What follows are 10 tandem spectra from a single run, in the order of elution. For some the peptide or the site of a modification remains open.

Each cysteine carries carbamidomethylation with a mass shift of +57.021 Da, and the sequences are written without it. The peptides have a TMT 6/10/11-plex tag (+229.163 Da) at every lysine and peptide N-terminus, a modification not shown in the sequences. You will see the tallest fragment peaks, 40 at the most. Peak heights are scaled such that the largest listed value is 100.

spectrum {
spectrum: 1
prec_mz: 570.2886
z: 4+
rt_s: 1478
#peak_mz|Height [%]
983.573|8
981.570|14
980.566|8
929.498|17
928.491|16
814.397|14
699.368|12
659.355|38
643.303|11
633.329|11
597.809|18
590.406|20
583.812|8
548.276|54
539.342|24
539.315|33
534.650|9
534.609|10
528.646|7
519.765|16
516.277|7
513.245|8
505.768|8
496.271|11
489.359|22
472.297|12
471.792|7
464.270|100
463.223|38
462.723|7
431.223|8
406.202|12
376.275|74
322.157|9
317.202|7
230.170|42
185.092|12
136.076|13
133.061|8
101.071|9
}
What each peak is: 101.071 imm. Q, 136.076 imm. Y, 230.170 whole tag, 322.157 b3++, 376.275 y1, 406.202 b5++, 463.223 b6++, 496.271 b2, 519.765 b7++, 539.342 y2, 548.276 b8++, 597.809 b9++, 633.329 b10++, 643.303 b3, 699.368 y3, 814.397 y4
Candidates, best first: {"EHM(+15.99)PANIGVAAQN(+0.98)CYK": "90%"}
Chemical formula: C92[13C]8H158N24[15N]2O30S2
Calculated mass: 2277.1288 Da

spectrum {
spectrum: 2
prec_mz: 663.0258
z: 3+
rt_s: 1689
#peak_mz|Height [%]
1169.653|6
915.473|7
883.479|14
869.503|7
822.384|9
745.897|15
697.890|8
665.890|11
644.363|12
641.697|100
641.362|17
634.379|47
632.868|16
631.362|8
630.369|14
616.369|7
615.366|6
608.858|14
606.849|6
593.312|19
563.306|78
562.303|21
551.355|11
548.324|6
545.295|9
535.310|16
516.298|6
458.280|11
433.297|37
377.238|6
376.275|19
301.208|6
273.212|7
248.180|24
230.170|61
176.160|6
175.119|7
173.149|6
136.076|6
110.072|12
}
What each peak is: 230.170 whole tag, 376.275 y1, 377.238 b1, 433.297 y2, 548.324 y3, 593.312 b3, 631.362 y4-CH4SO, 641.697 precursor-CH4SO+++, 665.890 y8-CH4SO++, 697.890 y8++, 822.384 b5
Candidates, best first: {"FTN(+0.98)NDKIM(+15.99)N(+0.98)GK": "60%", "other": "40%"}

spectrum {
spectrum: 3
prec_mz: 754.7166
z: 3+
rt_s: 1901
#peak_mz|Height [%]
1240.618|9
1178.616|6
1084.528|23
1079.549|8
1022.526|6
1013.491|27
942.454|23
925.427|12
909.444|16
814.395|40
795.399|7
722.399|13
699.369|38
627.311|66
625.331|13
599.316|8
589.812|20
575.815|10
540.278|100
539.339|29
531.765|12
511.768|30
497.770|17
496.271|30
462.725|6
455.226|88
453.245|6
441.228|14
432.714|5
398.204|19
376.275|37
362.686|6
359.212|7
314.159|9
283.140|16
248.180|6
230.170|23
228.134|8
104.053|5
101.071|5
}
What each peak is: 101.071 imm. Q, 104.053 imm. M, 228.134 internal NI, 230.170 whole tag, 283.140 internal PAN, 314.159 b3++, 359.212 b1, 362.686 b4++, 376.275 y1, 398.204 b5++, 453.245 internal PANIG, 455.226 b6++, 496.271 b2, 511.768 b7++, 531.765 b8-NH3++, 539.339 y2, 540.278 b8++, 589.812 b9++, 599.316 a3, 625.331 b10++, 627.311 b3, 699.369 y3, 795.399 b5, 814.395 y4, 909.444 b6, 925.427 y5-NH3, 942.454 y5, 1013.491 y6, 1022.526 b7, 1079.549 b8, 1084.528 y7, 1178.616 b9, 1240.618 y9
Candidates, best first: {"EHMPANIGVAAQN(+0.98)CYK": "99%"}
Chemical formula: C92[13C]8H158N24[15N]2O29S2
Calculated mass: 2261.1339 Da

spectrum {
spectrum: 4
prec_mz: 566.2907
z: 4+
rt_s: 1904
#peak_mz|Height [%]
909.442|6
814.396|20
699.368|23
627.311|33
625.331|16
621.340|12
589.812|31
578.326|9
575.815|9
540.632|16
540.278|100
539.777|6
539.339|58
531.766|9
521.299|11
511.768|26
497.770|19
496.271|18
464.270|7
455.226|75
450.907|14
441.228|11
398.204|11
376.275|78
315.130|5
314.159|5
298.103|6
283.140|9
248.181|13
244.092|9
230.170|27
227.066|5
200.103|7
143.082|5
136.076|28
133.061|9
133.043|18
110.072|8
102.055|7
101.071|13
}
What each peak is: 101.071 imm. Q, 102.055 imm. E, 110.072 imm. H, 133.043 imm. C(cam), 136.076 imm. Y, 143.082 internal AA, 200.103 internal AQ, 230.170 whole tag, 244.092 internal QN(+0.98), 283.140 internal PAN, 314.159 b3++, 315.130 internal AQN(+0.98), 376.275 y1, 398.204 b5++, 455.226 b6++, 496.271 b2, 511.768 b7++, 531.766 b8-NH3++, 539.339 y2, 540.278 b8++, 589.812 b9++, 625.331 b10++, 627.311 b3, 699.368 y3, 814.396 y4, 909.442 b6
Candidates, best first: {"EHMPANIGVAAQN(+0.98)CYK": "98%"}
Chemical formula: C92[13C]8H158N24[15N]2O29S2
Calculated mass: 2261.1339 Da
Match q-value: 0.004

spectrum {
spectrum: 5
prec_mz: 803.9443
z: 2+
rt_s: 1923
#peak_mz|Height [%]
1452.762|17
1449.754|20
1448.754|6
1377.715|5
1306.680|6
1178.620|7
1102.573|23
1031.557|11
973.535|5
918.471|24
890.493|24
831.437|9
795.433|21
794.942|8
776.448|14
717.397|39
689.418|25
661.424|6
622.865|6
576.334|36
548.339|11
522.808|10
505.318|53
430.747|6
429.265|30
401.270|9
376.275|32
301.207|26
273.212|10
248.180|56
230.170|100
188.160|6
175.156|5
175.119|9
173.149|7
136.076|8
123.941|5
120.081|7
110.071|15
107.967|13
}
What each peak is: 120.081 imm. F, 230.170 whole tag, 273.212 a1, 301.207 b1, 376.275 y1, 401.270 a2, 429.265 b2, 505.318 y2, 548.339 a3, 576.334 b3, 661.424 a4, 689.418 b4, 717.397 y4, 776.448 b5, 794.942 precursor-H2O++, 795.433 precursor-NH3++, 831.437 y5, 890.493 b6, 918.471 y6, 1031.557 y7, 1102.573 b8, 1178.620 y8, 1306.680 y9
Candidates, best first: {"AQFISNPDEK": "99%"}
Chemical formula: C66[13C]8H117N15[15N]2O22
Calculated mass: 1605.8768 Da
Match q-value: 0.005
Termini: one end was not made by the enzyme

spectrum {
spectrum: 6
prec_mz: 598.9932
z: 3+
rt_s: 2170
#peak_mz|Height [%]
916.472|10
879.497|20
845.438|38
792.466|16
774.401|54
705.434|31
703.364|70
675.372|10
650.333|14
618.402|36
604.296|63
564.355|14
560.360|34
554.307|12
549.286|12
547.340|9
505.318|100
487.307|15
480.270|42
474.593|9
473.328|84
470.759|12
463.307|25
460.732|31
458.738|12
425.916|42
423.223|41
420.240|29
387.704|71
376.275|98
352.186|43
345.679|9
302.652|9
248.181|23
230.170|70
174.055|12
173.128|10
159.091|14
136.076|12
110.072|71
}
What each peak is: 230.170 whole tag, 376.275 y1, 487.307 y2-H2O, 505.318 y2, 604.296 b3, 618.402 y3, 675.372 a4, 703.364 b4, 705.434 y4, 774.401 b5, 792.466 y5, 845.438 b6, 879.497 y6, 916.472 b7
Candidates, best first: {"EMNVAAASSSLEK": "99%"}
Chemical formula: C70[13C]8H133N17[15N]2O26S
Calculated mass: 1793.9599 Da
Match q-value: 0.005
Termini: one end was not made by the enzyme

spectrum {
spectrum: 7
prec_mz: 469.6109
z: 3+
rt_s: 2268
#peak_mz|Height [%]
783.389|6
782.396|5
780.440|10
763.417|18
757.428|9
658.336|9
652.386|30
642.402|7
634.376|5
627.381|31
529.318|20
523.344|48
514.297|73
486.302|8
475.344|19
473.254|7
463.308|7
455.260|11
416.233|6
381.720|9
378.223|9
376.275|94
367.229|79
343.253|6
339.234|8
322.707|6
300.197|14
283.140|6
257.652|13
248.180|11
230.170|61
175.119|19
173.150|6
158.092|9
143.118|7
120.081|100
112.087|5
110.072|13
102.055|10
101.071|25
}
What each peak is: 101.071 imm. Q, 102.055 imm. E, 110.072 imm. H, 120.081 imm. F, 230.170 whole tag, 257.652 b2++, 339.234 a1, 367.229 b1, 376.275 y1, 378.223 b4++, 381.720 y4-H2O++, 486.302 a2, 514.297 b2, 523.344 y2, 627.381 b3, 634.376 y3-H2O, 652.386 y3, 763.417 y4-NH3, 780.440 y4
Candidates, best first: {"HFLQEFK": "99%"}
Chemical formula: C62[13C]8H105N13[15N]2O15
Calculated mass: 1405.8124 Da
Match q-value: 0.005
Termini: one end was not made by the enzyme

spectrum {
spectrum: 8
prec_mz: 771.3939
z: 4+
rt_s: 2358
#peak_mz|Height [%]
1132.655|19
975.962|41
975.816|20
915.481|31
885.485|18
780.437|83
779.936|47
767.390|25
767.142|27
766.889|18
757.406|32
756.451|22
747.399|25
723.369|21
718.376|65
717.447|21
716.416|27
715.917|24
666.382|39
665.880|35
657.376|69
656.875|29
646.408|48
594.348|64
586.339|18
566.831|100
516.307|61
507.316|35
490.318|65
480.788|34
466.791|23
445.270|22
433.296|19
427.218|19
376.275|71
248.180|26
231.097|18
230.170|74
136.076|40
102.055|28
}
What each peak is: 102.055 imm. E, 136.076 imm. Y, 230.170 whole tag, 376.275 y1, 427.218 internal PTVE, 445.270 b4++, 480.788 b5++, 507.316 y2, 516.307 b6++, 566.831 b7++, 594.348 y3, 656.875 b9-H2O++, 665.880 b9++, 666.382 b9++ isotope, 757.406 y4, 766.889 precursor-H2O++++, 767.142 precursor-NH3++++, 767.390 precursor-NH3++++ isotope, 779.936 b11++, 780.437 b11++ isotope, 915.481 y6, 975.962 y15++, 1132.655 b7
Candidates, best first: {"KMGNAATPTVEITEEDGTYSMK with a sodium ion in place of a proton (+21.982 Da) (unlocalised)": "90%"}

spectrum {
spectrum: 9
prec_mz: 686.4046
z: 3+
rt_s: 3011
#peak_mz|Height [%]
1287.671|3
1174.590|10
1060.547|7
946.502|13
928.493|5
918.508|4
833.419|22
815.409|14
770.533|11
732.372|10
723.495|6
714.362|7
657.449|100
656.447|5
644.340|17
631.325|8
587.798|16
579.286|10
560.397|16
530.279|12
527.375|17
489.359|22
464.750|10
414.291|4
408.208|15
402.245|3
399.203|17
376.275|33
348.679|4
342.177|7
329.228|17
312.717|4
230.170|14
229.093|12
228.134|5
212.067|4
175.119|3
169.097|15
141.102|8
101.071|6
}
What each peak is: 141.102 internal PA-CO, 169.097 internal PA, 228.134 internal IN, 229.093 internal NN, 230.170 whole tag, 329.228 y4++, 342.177 internal INN, 376.275 y1, 489.359 y2, 530.279 b3, 560.397 y3, 631.325 b4, 657.449 y4, 714.362 b5-H2O, 732.372 b5, 770.533 y5, 815.409 b6-H2O, 833.419 b6, 918.508 a7, 928.493 b7-H2O, 946.502 b7, 1060.547 b8, 1174.590 b9, 1287.671 b10
Candidates, best first: {"ANDTTTINNLLPAIK": "75%", "other": "25%"}

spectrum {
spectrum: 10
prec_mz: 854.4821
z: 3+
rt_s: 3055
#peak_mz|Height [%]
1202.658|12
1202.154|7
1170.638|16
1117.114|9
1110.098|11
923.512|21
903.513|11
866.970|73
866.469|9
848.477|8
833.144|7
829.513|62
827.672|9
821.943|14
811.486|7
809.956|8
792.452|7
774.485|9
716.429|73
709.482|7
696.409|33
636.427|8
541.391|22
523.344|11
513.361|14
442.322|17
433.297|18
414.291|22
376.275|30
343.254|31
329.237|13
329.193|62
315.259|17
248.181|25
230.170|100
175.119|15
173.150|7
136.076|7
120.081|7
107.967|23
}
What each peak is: 120.081 imm. F, 230.170 whole tag, 315.259 a1, 343.254 b1, 376.275 y1, 414.291 b2, 433.297 y2, 513.361 b3, 696.409 b8++, 716.429 y4, 829.513 y5, 848.477 precursor-H2O+++, 866.970 b11++, 903.513 b6, 923.512 b12++, 1110.098 y15++, 1170.638 y8
Candidates, best first: {"IAVFNEMKPEN(+0.98)IPWGK": "95%"}
Chemical formula: C111[13C]12H192N23[15N]3O30S
Calculated mass: 2560.4332 Da
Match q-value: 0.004

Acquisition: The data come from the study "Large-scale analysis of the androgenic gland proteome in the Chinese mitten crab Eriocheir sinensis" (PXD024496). Origin (species): Eriocheir sinensis. Proteome profiling of the androgenic gland of the Chinese mitten crab, part of a genome project that combined multiple omics to study sexual development. Androgenic gland samples from three crabs were analysed with no experimental groups. Conditions of this sample: material: androgenic gland. Peptides were produced with trypsin as the protease. Acquired on Q Exactive HF with HCD.